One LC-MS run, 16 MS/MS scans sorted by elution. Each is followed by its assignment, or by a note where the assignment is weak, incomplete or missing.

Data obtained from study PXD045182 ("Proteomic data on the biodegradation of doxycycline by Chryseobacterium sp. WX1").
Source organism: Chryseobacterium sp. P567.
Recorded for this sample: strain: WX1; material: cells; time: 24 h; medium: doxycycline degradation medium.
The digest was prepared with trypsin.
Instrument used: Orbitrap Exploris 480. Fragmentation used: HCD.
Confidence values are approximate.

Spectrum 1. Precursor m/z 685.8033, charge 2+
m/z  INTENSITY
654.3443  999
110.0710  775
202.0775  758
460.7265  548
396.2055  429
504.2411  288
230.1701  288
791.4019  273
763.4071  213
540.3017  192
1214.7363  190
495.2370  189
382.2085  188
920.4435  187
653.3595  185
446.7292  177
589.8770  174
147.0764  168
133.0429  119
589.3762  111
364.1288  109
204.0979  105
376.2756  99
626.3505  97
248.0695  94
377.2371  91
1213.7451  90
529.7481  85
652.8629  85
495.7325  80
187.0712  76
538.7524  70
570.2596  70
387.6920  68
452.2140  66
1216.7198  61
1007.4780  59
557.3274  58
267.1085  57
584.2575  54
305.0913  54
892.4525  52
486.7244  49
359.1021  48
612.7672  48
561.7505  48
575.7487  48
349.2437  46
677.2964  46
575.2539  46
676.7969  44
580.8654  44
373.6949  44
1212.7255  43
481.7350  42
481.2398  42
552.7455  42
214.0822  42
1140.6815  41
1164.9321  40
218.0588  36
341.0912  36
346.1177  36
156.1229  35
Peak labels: y1 (147.0764) | y2 (204.0979) | y3 (364.1288) | b1 (377.2371) | b2 (540.3017) | b3 (654.3443) | b4 (791.4019) | b4^2+ (396.2055) | b5 (920.4435) | b5^2+ (460.7265) | b6 (1007.4780) | b6^2+ (504.2411) | b7^2+ (584.2575) | b8^2+ (612.7672) | y2-NH3 (187.0712) | y3-H2O (346.1177) | b4-NH3^2+ (387.6920) | b5-NH3^2+ (452.2140) | b6-H2O^2+ (495.2370) | b6-NH3^2+ (495.7325) | b7-H2O^2+ (575.2539) | b7-NH3^2+ (575.7487) | a1 (349.2437) | a3 (626.3505) | a4 (763.4071) | a5 (892.4525) | precursor-H2O^2+ (676.7969) | precursor-NH3^2+ (677.2964) | C[+57.0215]G internal (218.0588) | SC[+57.0215] internal (248.0695) | HE internal (267.1085) | SC[+57.0215]G internal (305.0913) | immonium H (110.0710) | immonium C(cam) (133.0429) | tag ion (230.1701)
Proposed peptide: [+229.1629]-FYNHESC[+57.0215]GQ
How sure: high
Could also be: none found
Modified residues: a TMT 6/10/11-plex tag on the N-terminus and carbamidomethylation on C7
Error: -0.2 ppm

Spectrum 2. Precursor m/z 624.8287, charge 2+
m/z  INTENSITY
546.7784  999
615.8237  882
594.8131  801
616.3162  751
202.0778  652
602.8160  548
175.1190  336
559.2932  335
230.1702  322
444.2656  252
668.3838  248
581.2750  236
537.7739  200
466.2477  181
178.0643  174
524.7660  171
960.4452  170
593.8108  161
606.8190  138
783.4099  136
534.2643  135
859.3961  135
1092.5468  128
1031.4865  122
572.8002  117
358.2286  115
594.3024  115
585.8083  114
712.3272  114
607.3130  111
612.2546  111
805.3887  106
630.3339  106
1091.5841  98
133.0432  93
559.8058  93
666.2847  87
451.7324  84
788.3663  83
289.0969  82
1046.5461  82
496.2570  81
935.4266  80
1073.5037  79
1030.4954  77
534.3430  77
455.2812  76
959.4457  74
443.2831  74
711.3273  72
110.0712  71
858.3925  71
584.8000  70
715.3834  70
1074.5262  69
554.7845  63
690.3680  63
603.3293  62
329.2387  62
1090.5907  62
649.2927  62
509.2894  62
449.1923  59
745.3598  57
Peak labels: y1 (175.1190) | y6 (668.3838) | y7 (805.3887) | b1 (329.2387) | b2 (444.2656) | b3 (581.2750) | b6^2+ (451.7324) | b8^2+ (537.7739) | y4-H2O (466.2477) | y7-NH3 (788.3663) | precursor-H2O^2+ (615.8237) | precursor-NH3^2+ (616.3162) | immonium H (110.0712) | tag ion (230.1702)
Proposed peptide: [+229.1629]-VDDALHATR plus a sodium ion in place of a proton (+21.982 Da), site not determined
How sure: fairly high
Could also be: none found

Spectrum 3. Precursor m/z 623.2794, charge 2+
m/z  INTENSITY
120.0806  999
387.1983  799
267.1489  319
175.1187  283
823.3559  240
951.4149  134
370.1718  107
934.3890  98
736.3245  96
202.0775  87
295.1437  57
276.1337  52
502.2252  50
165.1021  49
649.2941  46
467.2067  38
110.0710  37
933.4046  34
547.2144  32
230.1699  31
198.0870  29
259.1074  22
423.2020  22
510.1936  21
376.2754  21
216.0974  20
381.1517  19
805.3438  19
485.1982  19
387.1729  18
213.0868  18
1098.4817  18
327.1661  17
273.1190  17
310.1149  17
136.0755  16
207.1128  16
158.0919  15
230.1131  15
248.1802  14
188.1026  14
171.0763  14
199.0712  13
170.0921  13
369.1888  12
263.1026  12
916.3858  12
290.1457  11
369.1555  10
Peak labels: y1 (175.1187) | y2 (290.1457) | y3 (387.1983) | y4 (502.2252) | y5 (649.2941) | y6 (736.3245) | y7 (823.3559) | y8 (951.4149) | y9 (1098.4817) | b2 (295.1437) | b3 (423.2020) | y1-NH3 (158.0919) | y2-NH3 (273.1190) | y3-H2O (369.1888) | y3-NH3 (370.1718) | y4-NH3 (485.1982) | y7-H2O (805.3438) | y8-H2O (933.4046) | y8-NH3 (934.3890) | y8-H2O^2+ (467.2067) | a2 (267.1489) | QS-CO internal (188.1026) | QS-H2O internal (198.0870) | DP internal (213.0868) | QS internal (216.0974) | FD internal (263.1026) | FQ internal (276.1337) | immonium F (120.0806)
Proposed peptide: FFQSSFDPDR
How sure: high
Could also be: none found
Modified residues: none
Error: -1.6 ppm

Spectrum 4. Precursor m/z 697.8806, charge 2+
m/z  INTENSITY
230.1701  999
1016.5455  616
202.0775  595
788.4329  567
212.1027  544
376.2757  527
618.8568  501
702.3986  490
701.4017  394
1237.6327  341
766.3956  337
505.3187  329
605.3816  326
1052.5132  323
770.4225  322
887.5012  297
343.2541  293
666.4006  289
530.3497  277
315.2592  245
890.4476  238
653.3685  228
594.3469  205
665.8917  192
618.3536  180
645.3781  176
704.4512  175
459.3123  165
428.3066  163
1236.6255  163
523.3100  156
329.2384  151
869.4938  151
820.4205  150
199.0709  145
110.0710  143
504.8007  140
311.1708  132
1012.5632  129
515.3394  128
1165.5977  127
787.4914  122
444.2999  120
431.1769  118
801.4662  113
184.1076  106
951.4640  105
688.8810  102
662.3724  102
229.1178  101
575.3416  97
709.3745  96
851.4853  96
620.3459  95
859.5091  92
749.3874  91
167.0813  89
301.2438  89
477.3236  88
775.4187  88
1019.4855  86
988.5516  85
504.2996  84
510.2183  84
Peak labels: y1 (376.2757) | y2 (477.3236) | y4 (605.3816) | y5 (704.4512) | y6 (851.4853) | b4 (431.1769) | y2-H2O (459.3123) | y3-H2O (530.3497) | y6-CH4SO (787.4914) | tag ion (230.1701)
Proposed peptide: SDIDIM[+15.9949]VGATK[+229.1629]
How sure: low
Could also be: SDLDIM[+15.9949]VGATK[+229.1629] [very low]

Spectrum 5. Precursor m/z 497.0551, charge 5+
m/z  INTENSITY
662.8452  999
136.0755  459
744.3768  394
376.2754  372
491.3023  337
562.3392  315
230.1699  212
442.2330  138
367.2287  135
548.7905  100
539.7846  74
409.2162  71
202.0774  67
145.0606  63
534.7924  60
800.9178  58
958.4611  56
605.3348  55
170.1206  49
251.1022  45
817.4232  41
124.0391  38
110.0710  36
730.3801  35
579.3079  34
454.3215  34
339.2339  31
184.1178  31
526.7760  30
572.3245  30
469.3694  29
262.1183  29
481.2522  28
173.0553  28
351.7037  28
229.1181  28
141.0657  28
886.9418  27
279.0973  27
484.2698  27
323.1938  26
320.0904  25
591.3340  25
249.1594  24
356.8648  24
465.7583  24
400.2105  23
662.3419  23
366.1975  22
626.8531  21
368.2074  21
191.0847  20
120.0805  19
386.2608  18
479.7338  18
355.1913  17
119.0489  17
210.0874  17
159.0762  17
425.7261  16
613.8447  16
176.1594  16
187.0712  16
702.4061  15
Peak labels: y1 (376.2754) | y2 (491.3023) | y3 (562.3392) | y4^2+ (355.1913) | b1 (367.2287) | b1^2+ (184.1178) | b3 (579.3079) | b4^2+ (368.2074) | b7^2+ (548.7905) | b7^3+ (366.1975) | b8^2+ (605.3348) | b9^2+ (662.8452) | b9^3+ (442.2330) | b10^2+ (744.3768) | b11^2+ (800.9178) | b13^2+ (886.9418) | y4-CH4SO^2+ (323.1938) | y6-CH4SO (817.4232) | b7-H2O^2+ (539.7846) | a1 (339.2339) | N[+0.9840]G-CO internal (145.0606) | AD-CO internal (159.0762) | N[+0.9840]G internal (173.0553) | AD internal (187.0712) | LD internal (229.1181) | DY-CO internal (251.1022) | DY internal (279.0973) | N[+0.9840]GM[+15.9949] internal (320.0904) | immonium H (110.0710) | immonium Y (136.0755) | tag ion (230.1699)
Proposed peptide: [+229.1629]-HPDRPYTLDYIN[+0.9840]GM[+15.9949]ADK[+229.1629]
How sure: fairly high
Could also be: none found
Modified residues: a TMT 6/10/11-plex tag on the N-terminus, deamidation on N12, oxidation on M14 and a TMT 6/10/11-plex tag on K17
Error: -0.8 ppm
Protein match: Acetyl-coenzyme A carboxylase carboxyl transferase subunit alpha (accA, A0A411DHZ3)
Protein positions: 64-80

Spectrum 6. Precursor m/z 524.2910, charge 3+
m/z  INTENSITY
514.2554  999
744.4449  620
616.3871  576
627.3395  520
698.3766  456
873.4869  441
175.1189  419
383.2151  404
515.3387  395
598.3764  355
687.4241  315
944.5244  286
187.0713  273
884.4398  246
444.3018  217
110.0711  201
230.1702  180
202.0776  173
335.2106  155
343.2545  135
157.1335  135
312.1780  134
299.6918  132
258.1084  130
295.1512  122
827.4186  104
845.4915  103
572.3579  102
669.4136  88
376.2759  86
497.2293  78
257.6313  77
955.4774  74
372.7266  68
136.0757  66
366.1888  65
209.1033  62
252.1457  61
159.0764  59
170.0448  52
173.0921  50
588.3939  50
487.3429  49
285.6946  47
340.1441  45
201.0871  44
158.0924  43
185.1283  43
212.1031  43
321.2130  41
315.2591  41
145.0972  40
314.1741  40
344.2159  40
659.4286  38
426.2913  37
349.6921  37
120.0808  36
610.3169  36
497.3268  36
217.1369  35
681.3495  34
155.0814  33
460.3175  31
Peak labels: y1 (175.1189) | y2 (312.1780) | y3 (383.2151) | y4 (514.2554) | y4^2+ (257.6313) | y5 (627.3395) | y5^2+ (314.1741) | y6 (698.3766) | y6^2+ (349.6921) | y7 (827.4186) | y8 (884.4398) | y9 (955.4774) | b1 (343.2545) | b2 (444.3018) | b3 (515.3387) | b4 (616.3871) | b5 (687.4241) | b6 (744.4449) | b7 (873.4869) | b8 (944.5244) | y1-NH3 (158.0924) | y2-NH3 (295.1512) | y3-NH3 (366.1888) | y4-NH3 (497.2293) | y5-NH3 (610.3169) | y6-NH3 (681.3495) | b2-H2O (426.2913) | b3-H2O (497.3268) | b4-H2O (598.3764) | b5-H2O (669.4136) | a1 (315.2591) | a3 (487.3429) | a4 (588.3939) | a5 (659.4286) | a7 (845.4915) | TA-CO internal (145.0972) | TA-H2O internal (155.0814) | AI-CO internal (157.1335) | GE-CO internal (159.0764) | TA internal (173.0921) | AI internal (185.1283) | GE internal (187.0713) | EA internal (201.0871) | AH internal (209.1033) | AGE internal (258.1084) | MAH internal (340.1441) | immonium H (110.0711) | tag ion (230.1702)
Proposed peptide: [+229.1629]-LTATAGEAIMAHR
How sure: high
Could also be: none found
Modified residues: a TMT 6/10/11-plex tag on the N-terminus
Error: +0.7 ppm

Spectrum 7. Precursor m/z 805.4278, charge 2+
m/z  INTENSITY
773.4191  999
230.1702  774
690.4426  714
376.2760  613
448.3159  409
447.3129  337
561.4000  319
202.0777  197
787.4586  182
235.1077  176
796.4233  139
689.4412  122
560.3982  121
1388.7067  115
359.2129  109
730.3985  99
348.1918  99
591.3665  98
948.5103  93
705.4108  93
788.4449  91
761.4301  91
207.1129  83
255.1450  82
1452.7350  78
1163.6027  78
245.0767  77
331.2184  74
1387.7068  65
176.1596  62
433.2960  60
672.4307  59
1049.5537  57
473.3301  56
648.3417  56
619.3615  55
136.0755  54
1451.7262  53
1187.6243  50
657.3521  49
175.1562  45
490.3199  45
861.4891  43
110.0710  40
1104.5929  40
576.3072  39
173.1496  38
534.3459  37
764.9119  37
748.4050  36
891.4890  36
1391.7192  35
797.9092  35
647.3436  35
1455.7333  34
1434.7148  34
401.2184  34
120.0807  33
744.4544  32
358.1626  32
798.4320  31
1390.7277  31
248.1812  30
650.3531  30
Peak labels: y1 (376.2760) | y2 (433.2960) | y3 (534.3459) | y4 (591.3665) | y5 (705.4108) | y6 (891.4890) | y7 (948.5103) | y8 (1049.5537) | y9 (1163.6027) | b2 (235.1077) | b3 (348.1918) | a2 (207.1129) | precursor-H2O^2+ (796.4233) | immonium Y (136.0755) | tag ion (230.1702)
Proposed peptide: AYLVNTGWNGTGK[+229.1629]
How sure: high
Could also be: none found
Modified residues: a TMT 6/10/11-plex tag on K13
Error: -3.3 ppm

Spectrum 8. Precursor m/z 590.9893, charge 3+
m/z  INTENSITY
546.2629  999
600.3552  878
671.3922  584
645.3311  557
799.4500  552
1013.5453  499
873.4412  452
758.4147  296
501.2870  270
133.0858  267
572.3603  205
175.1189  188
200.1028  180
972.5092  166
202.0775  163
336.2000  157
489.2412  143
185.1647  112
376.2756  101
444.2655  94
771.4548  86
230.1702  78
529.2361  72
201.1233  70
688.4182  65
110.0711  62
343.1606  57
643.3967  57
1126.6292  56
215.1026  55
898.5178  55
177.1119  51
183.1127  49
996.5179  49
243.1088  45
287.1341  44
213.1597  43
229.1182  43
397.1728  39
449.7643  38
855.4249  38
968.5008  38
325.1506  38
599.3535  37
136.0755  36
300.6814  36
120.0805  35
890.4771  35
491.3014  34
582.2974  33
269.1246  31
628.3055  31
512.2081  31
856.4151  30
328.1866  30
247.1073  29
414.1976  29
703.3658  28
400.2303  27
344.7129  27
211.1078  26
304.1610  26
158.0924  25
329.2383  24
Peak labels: y1 (175.1189) | y2 (304.1610) | y4 (489.2412) | y5 (546.2629) | y6 (645.3311) | y7 (758.4147) | y8 (873.4412) | y9 (972.5092) | b1 (329.2383) | b2 (444.2655) | b3 (501.2870) | b4 (600.3552) | b5 (671.3922) | b6 (799.4500) | b7 (898.5178) | b8 (1013.5453) | b9 (1126.6292) | y1-NH3 (158.0924) | y2-NH3 (287.1341) | y5-NH3 (529.2361) | y6-NH3 (628.3055) | y8-H2O (855.4249) | y8-NH3 (856.4151) | b8-NH3 (996.5179) | a4 (572.3603) | a5 (643.3967) | a6 (771.4548) | LV-CO internal (185.1647) | AQ internal (200.1028) | DL-CO internal (201.1233) | LV internal (213.1597) | VD internal (215.1026) | DL internal (229.1182) | GGQ internal (243.1088) | VDL internal (328.1866) | QVD internal (343.1606) | AQVD internal (414.1976) | tag ion (230.1702)
Proposed peptide: [+229.1629]-VN[+0.9840]GVAQVDLVGGQER
How sure: high
Could also be: none found
Modified residues: a TMT 6/10/11-plex tag on the N-terminus and deamidation on N2
Error: -0.8 ppm

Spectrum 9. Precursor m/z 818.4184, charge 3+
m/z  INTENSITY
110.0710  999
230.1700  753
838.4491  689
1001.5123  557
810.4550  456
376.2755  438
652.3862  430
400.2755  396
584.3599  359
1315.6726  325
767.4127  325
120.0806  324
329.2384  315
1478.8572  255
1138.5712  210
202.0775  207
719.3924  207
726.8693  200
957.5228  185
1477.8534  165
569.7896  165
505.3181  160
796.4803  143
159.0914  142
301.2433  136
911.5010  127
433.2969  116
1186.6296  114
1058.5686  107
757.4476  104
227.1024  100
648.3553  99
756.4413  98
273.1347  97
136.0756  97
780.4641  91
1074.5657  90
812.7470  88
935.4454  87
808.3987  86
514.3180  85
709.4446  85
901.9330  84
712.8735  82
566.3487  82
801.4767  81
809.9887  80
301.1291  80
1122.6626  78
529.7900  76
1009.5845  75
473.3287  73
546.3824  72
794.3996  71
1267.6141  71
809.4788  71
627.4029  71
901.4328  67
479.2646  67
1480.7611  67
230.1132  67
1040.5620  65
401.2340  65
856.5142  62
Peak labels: y1 (376.2755) | y2 (505.3181) | y3 (652.3862) | y4 (767.4127) | y5 (838.4491) | y6 (1001.5123) | y7 (1138.5712) | y7^2+ (569.7896) | y8 (1267.6141) | y13^2+ (935.4454) | b1 (329.2384) | b2 (400.2755) | b4 (584.3599) | b6 (810.4550) | b7 (957.5228) | b8 (1058.5686) | b9 (1186.6296) | b10 (1315.6726) | b11^2+ (726.8693) | b12^2+ (808.3987) | b14^2+ (901.4328) | b4-H2O (566.3487) | b8-H2O (1040.5620) | a1 (301.2433) | precursor-NH3^3+ (812.7470) | PE internal (227.1024) | TQ internal (230.1132) | HY-CO internal (273.1347) | HY internal (301.1291) | immonium H (110.0710) | immonium F (120.0806) | immonium Y (136.0756) | tag ion (230.1700) | b14^2+ isotope (901.9330)
Proposed peptide: [+229.1629]-VAPSPEFTQEHYADFEK[+229.1629]
How sure: high
Could also be: none found
Modified residues: a TMT 6/10/11-plex tag on the N-terminus and a TMT 6/10/11-plex tag on K17
Error: +0.7 ppm

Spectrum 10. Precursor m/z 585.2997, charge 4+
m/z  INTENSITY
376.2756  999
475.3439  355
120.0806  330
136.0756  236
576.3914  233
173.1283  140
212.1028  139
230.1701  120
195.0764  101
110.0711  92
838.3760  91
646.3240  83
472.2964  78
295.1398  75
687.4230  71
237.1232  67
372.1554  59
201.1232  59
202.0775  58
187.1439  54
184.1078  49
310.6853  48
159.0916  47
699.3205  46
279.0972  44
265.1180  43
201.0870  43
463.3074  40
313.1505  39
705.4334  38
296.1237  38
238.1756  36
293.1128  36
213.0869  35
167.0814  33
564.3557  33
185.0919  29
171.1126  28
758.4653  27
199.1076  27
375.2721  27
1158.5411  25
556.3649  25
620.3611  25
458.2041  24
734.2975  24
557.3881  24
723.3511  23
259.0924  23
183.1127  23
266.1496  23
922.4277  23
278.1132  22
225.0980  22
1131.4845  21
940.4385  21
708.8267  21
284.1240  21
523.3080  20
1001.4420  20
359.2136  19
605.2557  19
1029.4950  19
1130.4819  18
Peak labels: y1 (376.2756) | y2 (475.3439) | y2^2+ (238.1756) | y3 (576.3914) | y4 (705.4334) | b2 (212.1028) | b3 (313.1505) | b5 (605.2557) | b6 (734.2975) | y4-H2O (687.4230) | y5-H2O (758.4653) | b2-NH3 (195.0764) | b3-H2O (295.1398) | b3-NH3 (296.1237) | b4-H2O (458.2041) | b13-H2O^2+ (699.3205) | a2 (184.1078) | PT-CO internal (171.1126) | TV-CO internal (173.1283) | TV-H2O internal (183.1127) | PT internal (199.1076) | AE internal (201.0870) | TV internal (201.1232) | SH internal (225.0980) | TY-CO internal (237.1232) | EE internal (259.0924) | TY internal (265.1180) | YE internal (293.1128) | immonium H (110.0711) | immonium F (120.0806) | immonium Y (136.0756) | tag ion (230.1701)
Proposed peptide: NPTYEEVVSHTTGFAETVK[+229.1629]
How sure: fairly high
Could also be: none found
Modified residues: a TMT 6/10/11-plex tag on K19
Error: +0.2 ppm

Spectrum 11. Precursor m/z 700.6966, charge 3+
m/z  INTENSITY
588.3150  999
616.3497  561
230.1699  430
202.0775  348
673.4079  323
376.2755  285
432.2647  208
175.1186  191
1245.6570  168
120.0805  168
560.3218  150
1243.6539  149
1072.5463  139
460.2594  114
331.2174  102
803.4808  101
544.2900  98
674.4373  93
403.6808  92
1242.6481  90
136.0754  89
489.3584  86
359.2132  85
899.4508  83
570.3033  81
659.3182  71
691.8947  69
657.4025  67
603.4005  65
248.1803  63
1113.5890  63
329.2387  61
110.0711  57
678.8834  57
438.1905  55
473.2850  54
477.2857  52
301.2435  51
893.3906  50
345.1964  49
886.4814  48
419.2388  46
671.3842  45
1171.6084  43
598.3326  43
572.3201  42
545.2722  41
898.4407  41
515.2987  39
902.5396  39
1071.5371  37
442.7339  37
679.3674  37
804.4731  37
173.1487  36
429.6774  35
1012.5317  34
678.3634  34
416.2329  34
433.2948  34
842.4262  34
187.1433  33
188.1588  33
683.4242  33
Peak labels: y1 (376.2755) | y2 (489.3584) | y3 (603.4005) | y4 (674.4373) | y5 (803.4808) | y6 (902.5396) | b1 (345.1964) | b2 (416.2329) | b3 (545.2722) | b4 (659.3182) | b6 (893.3906) | immonium F (120.0805) | tag ion (230.1699)
Proposed peptide: [+229.1629]-N[+0.9840]AENM[+15.9949]SFSAVEANIK[+229.1629]
How sure: high
Could also be: none found
Modified residues: a TMT 6/10/11-plex tag on the N-terminus, deamidation on N1, oxidation on M5 and a TMT 6/10/11-plex tag on K15
Error: +3.3 ppm
Protein match: Dihydrolipoyllysine-residue succinyltransferase component of 2-oxoglutarate dehydrogenase complex (odhB, A0AAD1DU83)
Protein positions: 291-305

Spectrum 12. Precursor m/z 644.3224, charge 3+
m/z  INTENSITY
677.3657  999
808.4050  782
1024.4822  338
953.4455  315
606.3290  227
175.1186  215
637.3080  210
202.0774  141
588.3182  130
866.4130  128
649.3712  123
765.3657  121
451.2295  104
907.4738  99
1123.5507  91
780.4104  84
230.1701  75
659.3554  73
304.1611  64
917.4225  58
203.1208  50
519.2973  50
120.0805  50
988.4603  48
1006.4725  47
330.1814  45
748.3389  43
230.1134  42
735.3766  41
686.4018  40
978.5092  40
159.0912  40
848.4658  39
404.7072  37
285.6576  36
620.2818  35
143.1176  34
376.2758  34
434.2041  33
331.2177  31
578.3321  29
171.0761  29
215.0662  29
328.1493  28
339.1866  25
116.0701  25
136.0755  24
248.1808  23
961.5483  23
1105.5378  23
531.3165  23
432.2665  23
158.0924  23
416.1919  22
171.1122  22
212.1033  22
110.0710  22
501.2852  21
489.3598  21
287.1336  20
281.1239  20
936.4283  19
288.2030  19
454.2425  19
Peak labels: y1 (175.1186) | y2 (304.1611) | y3 (451.2295) | y4 (637.3080) | y5 (765.3657) | y6 (866.4130) | y7 (953.4455) | y8 (1024.4822) | y9 (1123.5507) | b1 (331.2177) | b2 (432.2665) | b3 (519.2973) | b4 (606.3290) | b5 (677.3657) | b6 (808.4050) | b7 (907.4738) | b8 (978.5092) | y1-NH3 (158.0924) | y2-NH3 (287.1336) | y3-NH3 (434.2041) | y4-NH3 (620.2818) | y5-NH3 (748.3389) | y8-H2O (1006.4725) | y9-H2O (1105.5378) | b3-H2O (501.2852) | b4-H2O (588.3182) | b5-H2O (659.3554) | a4 (578.3321) | a5 (649.3712) | a6 (780.4104) | VA-CO internal (143.1176) | VA internal (171.1122) | TQ-H2O internal (212.1033) | TQ internal (230.1134) | TQW internal (416.1919) | immonium F (120.0805) | immonium W (159.0912) | tag ion (230.1701)
Proposed peptide: [+229.1629]-TTSSAMVASTQWFER
How sure: high
Could also be: none found
Modified residues: a TMT 6/10/11-plex tag on the N-terminus
Error: -0.2 ppm

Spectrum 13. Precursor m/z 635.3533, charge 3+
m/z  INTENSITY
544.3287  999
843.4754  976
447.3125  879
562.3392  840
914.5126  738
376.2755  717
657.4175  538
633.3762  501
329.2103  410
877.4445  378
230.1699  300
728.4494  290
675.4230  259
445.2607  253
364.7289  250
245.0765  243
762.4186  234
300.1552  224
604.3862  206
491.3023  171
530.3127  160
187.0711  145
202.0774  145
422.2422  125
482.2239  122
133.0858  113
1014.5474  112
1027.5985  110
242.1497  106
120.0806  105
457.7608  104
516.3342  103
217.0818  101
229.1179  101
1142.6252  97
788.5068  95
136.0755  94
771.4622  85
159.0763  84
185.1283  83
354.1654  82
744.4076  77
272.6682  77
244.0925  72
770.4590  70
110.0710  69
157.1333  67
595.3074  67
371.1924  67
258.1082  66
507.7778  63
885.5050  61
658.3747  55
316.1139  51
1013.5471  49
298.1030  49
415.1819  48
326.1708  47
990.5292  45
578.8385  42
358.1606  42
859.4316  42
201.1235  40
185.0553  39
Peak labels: y1 (376.2755) | y2 (447.3125) | y3 (562.3392) | y4 (633.3762) | y5 (762.4186) | y6 (877.4445) | y7 (990.5292) | b2 (445.2607) | b3 (544.3287) | b4 (657.4175) | b5 (728.4494) | b6 (843.4754) | b7 (914.5126) | b8 (1027.5985) | b9 (1142.6252) | y5-H2O (744.4076) | y6-H2O (859.4316) | a3 (516.3342) | LA-CO internal (157.1333) | AD-CO internal (159.0763) | LA internal (185.1283) | AD internal (187.0711) | LD-CO internal (201.1235) | DE-CO internal (217.0818) | LD internal (229.1179) | DE internal (245.0765) | ADA internal (258.1082) | DEA-H2O internal (298.1030) | LAD internal (300.1552) | DEA internal (316.1139) | LDE internal (358.1606) | LADA internal (371.1924) | DALD internal (415.1819) | tag ion (230.1699)
Proposed peptide: [+229.1629]-SQVLADALDEAN[+0.9840]AK[+229.1629]
How sure: high
Could also be: none found
Modified residues: a TMT 6/10/11-plex tag on the N-terminus, deamidation on N12 and a TMT 6/10/11-plex tag on K14
Error: +4.0 ppm

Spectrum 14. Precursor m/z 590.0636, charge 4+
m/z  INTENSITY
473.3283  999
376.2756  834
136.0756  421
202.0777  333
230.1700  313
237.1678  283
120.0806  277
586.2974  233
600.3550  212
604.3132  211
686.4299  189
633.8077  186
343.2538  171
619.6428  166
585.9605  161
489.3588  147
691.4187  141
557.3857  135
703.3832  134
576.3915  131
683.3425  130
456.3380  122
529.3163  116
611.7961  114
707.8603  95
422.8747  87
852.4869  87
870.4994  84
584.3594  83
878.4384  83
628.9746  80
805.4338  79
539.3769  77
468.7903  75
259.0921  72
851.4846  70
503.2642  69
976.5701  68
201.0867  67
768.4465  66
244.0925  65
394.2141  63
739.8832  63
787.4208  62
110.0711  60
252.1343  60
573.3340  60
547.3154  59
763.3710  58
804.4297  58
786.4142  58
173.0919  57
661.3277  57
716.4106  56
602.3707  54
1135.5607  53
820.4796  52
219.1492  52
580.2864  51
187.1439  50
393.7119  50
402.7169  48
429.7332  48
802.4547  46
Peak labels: y1 (376.2756) | y2 (489.3588) | y3 (576.3915) | y4 (691.4187) | b3 (503.2642) | b4 (604.3132) | b5 (703.3832) | b6 (804.4297) | y5-H2O (802.4547) | b4-H2O (586.2974) | b6-H2O (786.4142) | immonium F (120.0806) | tag ion (230.1700) | b6-H2O isotope (787.4208) | b6 isotope (805.4338)
Proposed peptide: [+229.1629]-DTGTVTAEEFVGVQ[+0.9840]DSLK[+229.1629] via the M+2 peak
How sure: medium
Could also be: [+229.1629]-DTGTVTAEEFVGVQDSLK[+229.1629] via the M+3 peak [very low]

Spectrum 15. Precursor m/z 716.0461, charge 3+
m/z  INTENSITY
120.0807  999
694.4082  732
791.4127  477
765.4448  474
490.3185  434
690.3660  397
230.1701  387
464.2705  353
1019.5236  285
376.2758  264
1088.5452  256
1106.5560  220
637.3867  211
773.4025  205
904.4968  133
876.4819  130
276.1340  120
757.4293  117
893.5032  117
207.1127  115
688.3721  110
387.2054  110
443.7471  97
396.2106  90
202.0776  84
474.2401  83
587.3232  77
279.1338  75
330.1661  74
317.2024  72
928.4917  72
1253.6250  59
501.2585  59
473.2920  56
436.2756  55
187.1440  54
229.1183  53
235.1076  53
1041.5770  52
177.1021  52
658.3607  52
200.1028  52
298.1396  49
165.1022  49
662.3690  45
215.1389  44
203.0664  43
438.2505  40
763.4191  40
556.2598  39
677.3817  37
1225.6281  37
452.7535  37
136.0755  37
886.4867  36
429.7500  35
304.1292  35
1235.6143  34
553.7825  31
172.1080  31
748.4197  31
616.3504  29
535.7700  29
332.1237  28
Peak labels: y1 (376.2758) | b2 (490.3185) | b5 (791.4127) | b6 (904.4968) | b7 (1019.5236) | b8 (1106.5560) | y2-H2O (473.2920) | b5-H2O (773.4025) | b6-H2O (886.4867) | b8-H2O (1088.5452) | a5 (763.4191) | immonium F (120.0807) | immonium Y (136.0755) | tag ion (230.1701)
Proposed peptide: [+229.1629]-IFGEN[+0.9840]LDSLAMYADK[+229.1629]
How sure: low
Could also be: none found

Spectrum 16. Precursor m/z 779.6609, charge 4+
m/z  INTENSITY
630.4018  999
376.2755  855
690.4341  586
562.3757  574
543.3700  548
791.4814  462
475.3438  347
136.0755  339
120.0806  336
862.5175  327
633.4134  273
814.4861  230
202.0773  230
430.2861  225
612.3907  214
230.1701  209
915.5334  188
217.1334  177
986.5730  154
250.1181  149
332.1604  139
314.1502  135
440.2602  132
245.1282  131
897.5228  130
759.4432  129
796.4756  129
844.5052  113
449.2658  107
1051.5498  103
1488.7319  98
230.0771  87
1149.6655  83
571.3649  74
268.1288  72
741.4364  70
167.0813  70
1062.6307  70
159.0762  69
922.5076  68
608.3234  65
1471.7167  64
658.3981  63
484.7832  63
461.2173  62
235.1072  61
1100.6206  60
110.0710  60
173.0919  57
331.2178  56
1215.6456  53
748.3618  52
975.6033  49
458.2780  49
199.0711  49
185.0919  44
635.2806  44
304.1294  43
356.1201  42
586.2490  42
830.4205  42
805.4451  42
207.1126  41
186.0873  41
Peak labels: y1 (376.2755) | y2 (475.3438) | y4 (633.4134) | y5 (690.4341) | y6 (791.4814) | y7 (862.5175) | y8 (975.6033) | y9 (1062.6307) | y10 (1149.6655) | b1 (331.2178) | b2 (430.2861) | b3 (543.3700) | b4 (630.4018) | b6 (814.4861) | b7 (915.5334) | b8 (986.5730) | b9 (1100.6206) | b10 (1215.6456) | b13 (1488.7319) | y7-H2O (844.5052) | y14-H2O^2+ (805.4451) | b4-H2O (612.3907) | b6-H2O (796.4756) | b7-H2O (897.5228) | b13-NH3 (1471.7167) | TG internal (159.0762) | SP-H2O internal (167.0813) | TA internal (173.0919) | SP internal (185.0919) | AN internal (186.0873) | FS-CO internal (207.1126) | PF-CO internal (217.1334) | ND internal (230.0771) | FS internal (235.1072) | PF internal (245.1282) | PFS-H2O internal (314.1502) | PFS internal (332.1604) | PSTAND internal (586.2490) | immonium F (120.0806) | tag ion (230.1701)
Proposed peptide: [+229.1629]-TVISPSTANDGSEPFSFSSLATGTGVK[+229.1629]
How sure: high
Could also be: none found
Modified residues: a TMT 6/10/11-plex tag on the N-terminus and a TMT 6/10/11-plex tag on K27
Error: +0.6 ppm
Protein match: T9SS type A sorting domain-containing protein (EU348_15750, A0A411DQD8)
Protein positions: 610-636